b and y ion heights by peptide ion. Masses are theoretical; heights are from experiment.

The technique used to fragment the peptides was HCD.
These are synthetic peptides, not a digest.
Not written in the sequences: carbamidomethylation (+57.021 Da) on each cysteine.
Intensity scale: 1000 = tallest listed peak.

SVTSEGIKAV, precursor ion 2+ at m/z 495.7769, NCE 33
(118.086,138) y1,(187.108,1000) b2,(189.123,172) y2,(288.155,207) b3,(317.218,827) y3,(430.302,69) y4,(487.324,345) y5,(616.366,276) y6
(703.398,345) y7,(804.446,758) y8,(873.468,34) b9

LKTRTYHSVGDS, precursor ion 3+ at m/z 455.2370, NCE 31
(106.050,724) y1,(221.077,245) y2,(450.756,500) b7++,(494.272,649) b8++,(543.806,234) b9++,(561.762,181) y10++,(572.317,468) b10++,(625.810,340) y11++
(629.831,1000) b11++

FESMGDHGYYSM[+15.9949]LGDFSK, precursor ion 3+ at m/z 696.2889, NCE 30
(147.113,247) y1,(234.145,483) y2,(277.118,888) b2,(364.150,202) b3,(381.213,551) y3,(450.710,22) y8++,(496.240,135) y4,(553.262,573) y5
(666.346,382) y6,(710.814,214) y12++,(768.327,45) y13++,(796.838,191) y14++,(813.381,112) y7,(861.320,22) b8,(862.358,157) y15++,(900.413,281) y8
(905.874,1000) y16++,(970.396,214) y17++,(1024.383,124) b9,(1063.476,191) y9,(1226.540,79) y10,(1283.561,157) y11

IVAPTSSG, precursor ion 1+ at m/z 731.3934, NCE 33
(163.071,40) y2,(213.160,130) b2,(250.103,100) y3,(284.197,70) b3,(351.151,80) y4,(448.204,1000) y5,(482.297,20) b5,(519.241,370) y6

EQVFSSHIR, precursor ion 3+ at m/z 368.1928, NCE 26
(175.119,100) y1,(213.135,150) y3++,(256.651,190) y4++,(258.108,40) b2,(288.203,130) y2,(300.167,680) y5++,(373.701,1000) y6++,(423.235,220) y7++
(425.262,170) y3,(512.294,350) y4,(599.326,810) y5,(746.394,220) y6

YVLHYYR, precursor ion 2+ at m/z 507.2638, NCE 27
(175.119,60) y1,(263.139,450) b2,(319.656,560) y4++,(338.182,80) y2,(376.198,780) y5++,(425.732,210) y6++,(501.246,430) y3,(513.282,60) b4
(638.305,670) y4,(676.345,20) b5,(751.389,1000) y5,(850.457,90) y6

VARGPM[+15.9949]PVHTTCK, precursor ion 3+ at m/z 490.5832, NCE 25
(147.113,100) y1,(241.148,50) b5++,(307.143,60) y2,(314.665,370) b6++,(323.652,320) y5++,(327.214,40) b3,(363.192,200) b7++,(408.191,90) y3
(412.726,300) b8++,(421.713,300) y7++,(481.255,220) b9++,(509.239,380) y4,(531.779,70) b10++,(572.268,60) y10++,(582.303,50) b11++,(628.324,560) b6
(646.298,1000) y5,(650.318,90) y11++,(662.318,140) b12++,(685.837,170) y12++,(745.366,90) y6,(824.445,150) b8,(842.419,500) y7

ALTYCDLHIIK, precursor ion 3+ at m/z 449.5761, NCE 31
(147.113,360) y1,(185.128,430) b2,(187.144,60) y3++,(255.674,60) y4++,(260.197,250) y2,(286.176,40) b3,(312.216,120) y5++,(373.281,170) y3
(449.744,300) y7++,(510.340,260) y4,(531.276,350) y8++,(581.800,160) y9++,(623.424,200) y5,(738.451,360) y6,(898.482,1000) y7,(1061.545,80) y8

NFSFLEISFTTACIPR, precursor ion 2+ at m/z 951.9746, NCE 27
(175.119,20) y1,(262.119,270) b2,(272.172,280) y2,(349.151,40) b3,(385.256,80) y3,(496.219,30) b4,(545.286,90) y4,(609.303,100) b5
(616.324,120) y5,(717.371,210) y6,(738.346,160) b6,(818.419,330) y7,(851.430,120) b7,(965.487,470) y8,(1052.519,1000) y9,(1165.603,620) y10
(1294.646,570) y11,(1407.730,310) y12,(1554.798,120) y13,(1641.830,130) y14

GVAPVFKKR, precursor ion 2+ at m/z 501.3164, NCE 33
(157.097,480) b2,(175.119,210) y1,(228.134,130) b3,(289.692,20) y4++,(303.214,50) y2,(325.187,20) b4,(339.227,60) y5++,(387.753,1000) y6++
(414.261,40) b8++,(423.271,490) y7++,(431.309,100) y3,(472.806,10) y8++,(578.377,530) y4,(677.446,300) y5,(774.498,920) y6,(827.514,10) b8
(845.536,270) y7

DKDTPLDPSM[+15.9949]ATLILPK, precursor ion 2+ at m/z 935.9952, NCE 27
(147.113,140) y1,(244.129,40) b2,(244.166,1000) y2,(357.250,370) y3,(359.156,170) b3,(460.204,550) b4,(470.334,40) y4,(557.257,40) b5
(644.790,80) b12++,(670.341,110) b6,(701.332,110) b13++,(706.397,230) y13++,(755.503,30) y7,(756.921,80) y14++,(757.874,130) b14++,(785.368,860) b7
(814.416,90) b15++,(862.942,40) b16++,(878.482,40) y16++,(1086.623,900) y10,(1201.650,150) y11,(1288.573,40) b12,(1314.734,40) y12,(1401.657,70) b13
(1411.786,560) y13,(1512.834,80) y14,(1514.741,210) b14,(1627.825,380) b15